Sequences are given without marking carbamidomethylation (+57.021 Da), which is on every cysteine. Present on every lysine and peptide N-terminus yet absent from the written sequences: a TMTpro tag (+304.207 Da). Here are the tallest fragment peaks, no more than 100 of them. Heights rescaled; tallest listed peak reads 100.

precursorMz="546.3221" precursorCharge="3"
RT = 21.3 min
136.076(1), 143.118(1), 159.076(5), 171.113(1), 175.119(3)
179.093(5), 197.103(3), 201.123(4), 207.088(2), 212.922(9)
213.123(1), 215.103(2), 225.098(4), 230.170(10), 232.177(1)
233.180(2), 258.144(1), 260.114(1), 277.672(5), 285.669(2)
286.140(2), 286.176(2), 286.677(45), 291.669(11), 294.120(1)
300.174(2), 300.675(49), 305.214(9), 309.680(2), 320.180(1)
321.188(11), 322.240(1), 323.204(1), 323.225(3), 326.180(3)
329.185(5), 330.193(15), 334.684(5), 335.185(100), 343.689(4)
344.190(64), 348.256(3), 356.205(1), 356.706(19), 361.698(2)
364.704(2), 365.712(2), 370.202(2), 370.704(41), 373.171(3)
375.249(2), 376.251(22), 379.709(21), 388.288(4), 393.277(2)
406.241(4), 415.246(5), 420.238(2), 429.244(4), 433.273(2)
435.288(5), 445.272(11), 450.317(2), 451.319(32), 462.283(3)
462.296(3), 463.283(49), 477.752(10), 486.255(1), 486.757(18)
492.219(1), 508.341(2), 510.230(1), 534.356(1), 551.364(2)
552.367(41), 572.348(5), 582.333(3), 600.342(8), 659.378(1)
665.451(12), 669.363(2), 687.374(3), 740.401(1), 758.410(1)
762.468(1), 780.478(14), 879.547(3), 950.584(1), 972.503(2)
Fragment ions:
143.118  internal-AV-CO
159.076  internal-SA
171.113  internal-AV
197.103  internal-SH-CO
207.088  internal-SH-H2O
215.103  internal-VD
225.098  internal-SH
258.144  internal-SAV
286.140  internal-AVD
291.669  b_3-H2O^2
300.675  b_3^2
305.214  intact tag
335.185  b_4-H2O^2
344.190  b_4^2
348.256  a_1
370.704  b_5-H2O^2
373.171  internal-SAVD
376.251  b_1
379.709  b_5^2
420.238  b_6-H2O^2
429.244  b_6^2
435.288  a_2
445.272  b_2-H2O
451.319  y_1
463.283  b_2
477.752  b_7-H2O^2
486.757  b_7^2
534.356  y_2-H2O
552.367  y_2
572.348  a_3
582.333  b_3-H2O
600.342  b_3
659.378  a_4
665.451  y_3
669.363  b_4-H2O
687.374  b_4
740.401  b_5-H2O
758.410  b_5
762.468  y_4-H2O
780.478  y_4
879.547  y_5
950.584  y_6
972.503  b_7
Peptide candidates:
  ASHSAVDITK - 99%
PTMs: only the fixed ones | Chemical formula: C59[13C]14H123N15[15N]4O22 | Explained intensity: 73% | Bond coverage: 9 of 9 | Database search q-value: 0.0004 | From protein: Gephyrin (Gphn, Q03555) | Protein positions: 334-343 | Taxon: Rattus norvegicus | Order not fixed by the main ion series: none

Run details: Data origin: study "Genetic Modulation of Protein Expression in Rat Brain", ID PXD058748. Sample origin: Rattus norvegicus. Sample details: material: whole brain. For digestion, trypsin was used. The fragmentation method was HCD, and the measurements were made on Orbitrap Fusion.